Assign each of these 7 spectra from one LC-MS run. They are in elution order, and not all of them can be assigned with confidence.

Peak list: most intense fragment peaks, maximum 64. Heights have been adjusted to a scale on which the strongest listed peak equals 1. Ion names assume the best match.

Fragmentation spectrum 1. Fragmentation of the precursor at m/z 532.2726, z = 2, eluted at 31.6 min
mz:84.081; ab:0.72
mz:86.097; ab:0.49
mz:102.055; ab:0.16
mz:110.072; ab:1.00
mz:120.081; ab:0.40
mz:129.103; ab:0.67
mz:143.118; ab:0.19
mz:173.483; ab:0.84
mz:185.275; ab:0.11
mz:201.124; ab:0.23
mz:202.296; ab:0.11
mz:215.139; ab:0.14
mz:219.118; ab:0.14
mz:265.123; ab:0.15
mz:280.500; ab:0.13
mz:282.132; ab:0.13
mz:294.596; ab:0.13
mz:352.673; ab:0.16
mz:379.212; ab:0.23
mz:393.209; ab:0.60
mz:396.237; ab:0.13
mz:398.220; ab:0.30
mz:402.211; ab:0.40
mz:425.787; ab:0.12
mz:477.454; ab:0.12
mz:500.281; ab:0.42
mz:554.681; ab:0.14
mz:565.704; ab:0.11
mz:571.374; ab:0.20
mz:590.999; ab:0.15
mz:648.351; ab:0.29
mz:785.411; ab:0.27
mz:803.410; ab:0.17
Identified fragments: no ion series assigned
Likeliest peptide: not identified
Measured neutral mass: 1062.531 Da

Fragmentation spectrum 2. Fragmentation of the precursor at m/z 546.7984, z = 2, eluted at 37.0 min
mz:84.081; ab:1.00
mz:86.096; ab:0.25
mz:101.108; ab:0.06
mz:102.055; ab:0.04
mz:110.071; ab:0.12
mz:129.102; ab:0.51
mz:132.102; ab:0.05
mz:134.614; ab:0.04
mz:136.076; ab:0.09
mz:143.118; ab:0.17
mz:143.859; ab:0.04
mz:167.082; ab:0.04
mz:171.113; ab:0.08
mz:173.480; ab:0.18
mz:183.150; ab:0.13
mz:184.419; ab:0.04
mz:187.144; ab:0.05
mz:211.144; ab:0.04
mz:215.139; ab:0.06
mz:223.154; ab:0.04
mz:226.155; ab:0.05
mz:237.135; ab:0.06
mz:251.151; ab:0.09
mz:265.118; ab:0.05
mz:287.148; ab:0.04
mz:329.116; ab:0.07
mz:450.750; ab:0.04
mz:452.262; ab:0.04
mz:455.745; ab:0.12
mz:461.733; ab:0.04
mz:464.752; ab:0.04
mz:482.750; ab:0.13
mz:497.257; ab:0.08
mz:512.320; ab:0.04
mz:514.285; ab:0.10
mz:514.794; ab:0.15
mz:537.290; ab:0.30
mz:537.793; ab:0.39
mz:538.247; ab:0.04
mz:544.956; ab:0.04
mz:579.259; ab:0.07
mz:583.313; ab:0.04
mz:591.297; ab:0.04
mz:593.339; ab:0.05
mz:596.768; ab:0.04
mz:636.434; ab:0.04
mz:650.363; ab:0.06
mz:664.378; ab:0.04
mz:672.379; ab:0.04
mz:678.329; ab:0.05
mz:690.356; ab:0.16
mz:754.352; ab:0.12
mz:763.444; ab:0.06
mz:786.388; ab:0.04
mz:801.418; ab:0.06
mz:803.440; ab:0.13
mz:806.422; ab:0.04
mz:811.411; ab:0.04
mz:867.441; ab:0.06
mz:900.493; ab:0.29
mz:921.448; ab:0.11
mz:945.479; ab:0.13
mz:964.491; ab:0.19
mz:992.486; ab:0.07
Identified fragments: no ion series assigned
Likeliest peptide: no reliable match
Measured neutral mass: 1091.582 Da

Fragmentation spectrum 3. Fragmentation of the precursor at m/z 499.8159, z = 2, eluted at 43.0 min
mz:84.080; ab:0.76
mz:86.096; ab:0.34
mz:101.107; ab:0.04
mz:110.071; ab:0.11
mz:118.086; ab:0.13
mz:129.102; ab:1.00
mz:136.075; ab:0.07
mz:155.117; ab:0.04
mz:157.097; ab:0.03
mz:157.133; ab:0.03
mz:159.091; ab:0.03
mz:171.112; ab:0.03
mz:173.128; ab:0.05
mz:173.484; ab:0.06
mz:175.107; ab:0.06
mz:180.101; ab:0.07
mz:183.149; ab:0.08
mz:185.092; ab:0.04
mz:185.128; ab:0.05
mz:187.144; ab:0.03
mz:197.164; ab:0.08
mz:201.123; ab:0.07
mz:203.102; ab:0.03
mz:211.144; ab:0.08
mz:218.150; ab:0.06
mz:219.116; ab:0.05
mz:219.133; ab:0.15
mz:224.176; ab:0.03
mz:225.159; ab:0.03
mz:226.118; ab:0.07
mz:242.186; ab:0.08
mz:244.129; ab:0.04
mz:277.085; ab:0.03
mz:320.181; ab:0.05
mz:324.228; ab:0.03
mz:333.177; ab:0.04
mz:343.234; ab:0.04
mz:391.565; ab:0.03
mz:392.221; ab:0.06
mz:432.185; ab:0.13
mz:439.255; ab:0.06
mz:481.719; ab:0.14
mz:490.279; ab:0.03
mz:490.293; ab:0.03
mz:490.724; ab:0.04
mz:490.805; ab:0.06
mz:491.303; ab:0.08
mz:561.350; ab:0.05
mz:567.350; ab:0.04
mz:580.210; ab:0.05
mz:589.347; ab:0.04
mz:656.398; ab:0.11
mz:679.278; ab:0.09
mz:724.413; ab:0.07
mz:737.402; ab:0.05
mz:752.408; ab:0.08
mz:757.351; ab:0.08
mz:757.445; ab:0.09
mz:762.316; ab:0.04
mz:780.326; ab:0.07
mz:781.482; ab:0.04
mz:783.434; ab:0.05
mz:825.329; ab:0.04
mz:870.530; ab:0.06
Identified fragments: 218.150 (y2 +KA); 333.177 (y3 +D); 656.398 (y6 +PLL); 757.445 (y7 +T); 870.530 (y8 +L); 242.186 (b2 +KL); 343.234 (b3 +T); 781.482 (b7); 201.123 (y2-NH3); 224.176 (b2-H2O); 225.159 (b2-NH3); 101.107 (a1); 491.303 (parent-NH3^2); 324.228 (internal PLL); 439.255 (internal PLLD); 567.350 (internal PLLDK); 84.080 (imm. K-NH3); 86.096 (imm. L/I)
Likeliest peptide: KLTPLLDKA
Certainty: 90%
Precursor error: +0.1 ppm; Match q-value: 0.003; Species: Homo sapiens; Measured neutral mass: 997.617 Da

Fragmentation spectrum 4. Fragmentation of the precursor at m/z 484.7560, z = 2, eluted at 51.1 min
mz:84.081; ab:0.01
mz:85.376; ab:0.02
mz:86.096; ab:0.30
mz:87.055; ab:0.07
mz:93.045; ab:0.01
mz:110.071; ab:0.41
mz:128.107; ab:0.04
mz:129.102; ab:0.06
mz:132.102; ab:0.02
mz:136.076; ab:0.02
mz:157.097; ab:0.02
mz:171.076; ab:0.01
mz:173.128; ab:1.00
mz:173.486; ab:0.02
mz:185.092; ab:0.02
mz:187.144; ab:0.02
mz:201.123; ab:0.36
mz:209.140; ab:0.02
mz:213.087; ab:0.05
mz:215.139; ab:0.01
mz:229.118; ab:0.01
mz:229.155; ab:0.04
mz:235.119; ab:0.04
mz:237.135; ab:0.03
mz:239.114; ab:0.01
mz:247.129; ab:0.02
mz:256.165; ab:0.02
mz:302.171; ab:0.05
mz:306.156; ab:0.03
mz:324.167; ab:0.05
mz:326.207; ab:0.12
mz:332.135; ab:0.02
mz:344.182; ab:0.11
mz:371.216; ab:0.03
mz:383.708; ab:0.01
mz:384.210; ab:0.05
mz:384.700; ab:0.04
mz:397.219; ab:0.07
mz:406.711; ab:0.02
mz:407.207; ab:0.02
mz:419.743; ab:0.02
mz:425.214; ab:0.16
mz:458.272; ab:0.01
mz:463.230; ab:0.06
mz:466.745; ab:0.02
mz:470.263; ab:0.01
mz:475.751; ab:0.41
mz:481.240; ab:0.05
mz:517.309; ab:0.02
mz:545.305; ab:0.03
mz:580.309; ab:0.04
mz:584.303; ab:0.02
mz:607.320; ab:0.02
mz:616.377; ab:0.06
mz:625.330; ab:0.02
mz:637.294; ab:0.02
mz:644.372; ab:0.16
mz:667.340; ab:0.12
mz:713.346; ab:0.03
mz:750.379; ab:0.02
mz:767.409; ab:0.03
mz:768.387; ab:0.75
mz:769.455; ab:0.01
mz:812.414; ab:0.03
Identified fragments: 132.102 (y1 +L); 247.129 (y2 +D); 344.182 (y3 +P); 481.240 (y4 +H); 580.309 (y5 +V); 667.340 (y6 +S); 768.387 (y7 +T); 384.700 (y7^2); 201.123 (b2 +SL); 302.171 (b3 +T); 625.330 (b6 +SVH); 229.118 (y2-H2O); 463.230 (y4-H2O); 750.379 (y7-H2O); 470.263 (b5-H2O); 607.320 (b6-H2O); 173.128 (a2); 475.751 (parent-H2O^2); 185.092 (internal PD-CO); 187.144 (internal LT-CO); 209.140 (internal VH-CO); 213.087 (internal PD); 215.139 (internal LT); 235.119 (internal HP); 237.135 (internal VH); 306.156 (internal SVH-H2O); 324.167 (internal SVH); 425.214 (internal TSVH); 86.096 (imm. L/I); 110.071 (imm. H)
Likeliest peptide: SLTSVHPDL
Certainty: 99%
Precursor error: -0.0 ppm; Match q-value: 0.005; Species: Homo sapiens; Measured neutral mass: 967.497 Da

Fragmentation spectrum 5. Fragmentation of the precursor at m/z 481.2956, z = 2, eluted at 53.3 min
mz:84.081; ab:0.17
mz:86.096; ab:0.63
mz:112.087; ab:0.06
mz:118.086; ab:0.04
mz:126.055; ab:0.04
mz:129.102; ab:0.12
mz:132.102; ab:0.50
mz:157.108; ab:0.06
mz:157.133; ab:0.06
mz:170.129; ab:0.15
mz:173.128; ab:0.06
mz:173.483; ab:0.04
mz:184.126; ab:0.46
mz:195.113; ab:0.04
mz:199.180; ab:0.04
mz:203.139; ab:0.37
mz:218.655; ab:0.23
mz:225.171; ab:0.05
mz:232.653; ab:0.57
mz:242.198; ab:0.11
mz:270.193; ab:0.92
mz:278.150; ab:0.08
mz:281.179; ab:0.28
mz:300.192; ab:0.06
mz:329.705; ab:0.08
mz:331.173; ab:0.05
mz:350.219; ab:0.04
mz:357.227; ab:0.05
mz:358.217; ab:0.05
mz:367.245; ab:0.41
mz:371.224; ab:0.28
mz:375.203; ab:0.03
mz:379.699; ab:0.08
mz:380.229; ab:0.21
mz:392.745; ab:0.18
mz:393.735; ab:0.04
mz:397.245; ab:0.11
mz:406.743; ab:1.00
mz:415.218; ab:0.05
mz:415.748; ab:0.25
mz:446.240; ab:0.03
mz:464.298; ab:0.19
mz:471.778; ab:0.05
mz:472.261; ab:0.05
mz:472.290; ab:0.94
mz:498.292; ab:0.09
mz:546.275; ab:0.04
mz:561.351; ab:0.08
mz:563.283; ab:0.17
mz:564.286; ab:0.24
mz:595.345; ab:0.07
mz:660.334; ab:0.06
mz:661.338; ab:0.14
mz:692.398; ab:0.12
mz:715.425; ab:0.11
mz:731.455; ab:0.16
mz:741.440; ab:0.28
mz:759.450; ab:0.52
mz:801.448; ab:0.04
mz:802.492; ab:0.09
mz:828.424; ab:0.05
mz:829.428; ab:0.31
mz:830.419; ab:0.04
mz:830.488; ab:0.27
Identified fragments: 300.192 (y3 +LAP); 498.292 (y5 +PT); 595.345 (y6 +P); 692.398 (y7 +P); 270.193 (b2 +RL); 367.245 (b3 +P); 464.298 (b4 +P); 232.653 (b4^2); 561.351 (b5 +P); 281.179 (b5^2); 350.219 (b3-NH3); 242.198 (a2); 472.290 (parent-H2O^2); 86.096 (imm. L/I); 112.087 (imm. R-NH3)
Likeliest peptide: RLPPPTLAP
Certainty: 65%
Measured neutral mass: 960.577 Da
Probable co-eluting peptide: KTFDAPPAL [z=2] - 132.102 (y1); 203.139 (y2); 397.245 (y4); 563.283 (b5); 660.334 (b6); 828.424 (b8)

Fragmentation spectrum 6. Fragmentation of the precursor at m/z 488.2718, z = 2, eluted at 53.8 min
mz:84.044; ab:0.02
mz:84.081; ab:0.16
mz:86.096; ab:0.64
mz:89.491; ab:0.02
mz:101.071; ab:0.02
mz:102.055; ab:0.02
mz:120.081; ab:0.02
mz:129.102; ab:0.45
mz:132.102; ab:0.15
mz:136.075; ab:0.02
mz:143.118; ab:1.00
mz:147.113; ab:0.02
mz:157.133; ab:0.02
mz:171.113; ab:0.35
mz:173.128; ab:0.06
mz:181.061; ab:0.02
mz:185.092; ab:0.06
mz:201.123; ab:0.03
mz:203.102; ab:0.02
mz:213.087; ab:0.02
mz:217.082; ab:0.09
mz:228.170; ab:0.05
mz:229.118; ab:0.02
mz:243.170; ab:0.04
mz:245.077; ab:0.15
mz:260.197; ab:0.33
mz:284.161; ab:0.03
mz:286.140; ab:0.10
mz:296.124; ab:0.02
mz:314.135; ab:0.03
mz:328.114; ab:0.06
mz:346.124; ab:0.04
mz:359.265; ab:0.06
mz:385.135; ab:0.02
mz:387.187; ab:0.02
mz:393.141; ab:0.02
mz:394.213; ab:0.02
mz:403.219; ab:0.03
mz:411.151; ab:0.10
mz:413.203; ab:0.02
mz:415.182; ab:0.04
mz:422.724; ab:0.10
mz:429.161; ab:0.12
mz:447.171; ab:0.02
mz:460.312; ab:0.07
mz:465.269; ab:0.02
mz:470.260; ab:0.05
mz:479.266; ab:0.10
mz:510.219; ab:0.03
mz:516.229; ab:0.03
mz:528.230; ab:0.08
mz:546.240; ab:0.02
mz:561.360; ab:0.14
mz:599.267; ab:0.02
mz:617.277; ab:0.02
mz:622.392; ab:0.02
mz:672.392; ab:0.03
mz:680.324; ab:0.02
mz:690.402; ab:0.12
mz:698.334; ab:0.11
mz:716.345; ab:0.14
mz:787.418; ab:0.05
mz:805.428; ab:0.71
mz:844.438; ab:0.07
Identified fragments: 132.102 (y1 +L); 260.197 (y2 +K); 690.402 (y6); 805.428 (y7 +D); 403.219 (y7^2); 171.113 (b2 +GL); 286.140 (b3 +D); 716.345 (b7); 844.438 (b8 +K); 422.724 (b8^2); 243.170 (y2-NH3); 672.392 (y6-H2O); 787.418 (y7-H2O); 394.213 (y7-H2O^2); 698.334 (b7-H2O); 143.118 (a2); 479.266 (parent-H2O^2); 185.092 (internal TT-H2O); 201.123 (internal LD-CO); 203.102 (internal TT); 229.118 (internal LD); 84.081 (imm. K-NH3); 86.096 (imm. L/I)
Likeliest peptide: GLDDITTKL
Certainty: 65%
Measured neutral mass: 974.529 Da

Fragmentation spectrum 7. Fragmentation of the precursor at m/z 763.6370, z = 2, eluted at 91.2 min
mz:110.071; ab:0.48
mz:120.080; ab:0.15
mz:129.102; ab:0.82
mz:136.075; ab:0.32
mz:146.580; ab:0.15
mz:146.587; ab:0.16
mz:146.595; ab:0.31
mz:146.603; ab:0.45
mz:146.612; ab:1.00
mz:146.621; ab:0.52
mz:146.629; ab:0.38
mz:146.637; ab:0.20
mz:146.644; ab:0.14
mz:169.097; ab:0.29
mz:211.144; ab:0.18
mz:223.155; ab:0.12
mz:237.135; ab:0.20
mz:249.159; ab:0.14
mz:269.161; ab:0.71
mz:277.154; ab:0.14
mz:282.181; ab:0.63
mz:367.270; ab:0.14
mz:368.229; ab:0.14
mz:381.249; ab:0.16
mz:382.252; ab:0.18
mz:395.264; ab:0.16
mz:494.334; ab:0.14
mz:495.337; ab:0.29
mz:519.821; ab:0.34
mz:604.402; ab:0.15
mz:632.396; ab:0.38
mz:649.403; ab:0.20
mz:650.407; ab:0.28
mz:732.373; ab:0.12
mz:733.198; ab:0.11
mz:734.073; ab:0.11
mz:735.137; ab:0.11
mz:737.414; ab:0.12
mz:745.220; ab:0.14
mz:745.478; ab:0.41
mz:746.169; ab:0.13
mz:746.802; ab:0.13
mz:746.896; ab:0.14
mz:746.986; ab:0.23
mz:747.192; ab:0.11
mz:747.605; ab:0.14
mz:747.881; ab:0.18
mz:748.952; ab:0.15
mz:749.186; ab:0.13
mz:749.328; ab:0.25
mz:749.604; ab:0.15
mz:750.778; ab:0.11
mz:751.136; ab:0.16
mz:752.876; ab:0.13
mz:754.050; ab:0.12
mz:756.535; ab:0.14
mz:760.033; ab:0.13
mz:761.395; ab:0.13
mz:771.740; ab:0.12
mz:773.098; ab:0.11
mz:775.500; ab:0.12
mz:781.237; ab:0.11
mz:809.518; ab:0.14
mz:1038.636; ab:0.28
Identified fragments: no ion series assigned
Likeliest peptide: no peptide assigned
Measured neutral mass: 1525.259 Da

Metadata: Organism(s): Homo sapiens. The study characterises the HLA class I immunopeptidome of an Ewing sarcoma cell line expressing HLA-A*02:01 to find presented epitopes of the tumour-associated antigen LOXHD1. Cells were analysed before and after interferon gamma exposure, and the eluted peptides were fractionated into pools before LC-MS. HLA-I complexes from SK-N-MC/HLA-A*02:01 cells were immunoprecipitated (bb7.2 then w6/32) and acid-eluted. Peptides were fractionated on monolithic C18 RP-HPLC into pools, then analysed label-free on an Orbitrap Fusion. The sample: run type: fraction series; strain: SK-N-MC expressing HLA-A*02:01; material: cells; health: Ewing sarcoma; treatment: interferon gamma; dose: 100 IU/mL; time: 24 h; extract: HLA class I peptides (bb7.2 immunoprecipitation); fraction: 8. The spectra come from peptides that were not subjected to protease digestion. The instrument was Orbitrap Fusion, and the fragmentation method was HCD.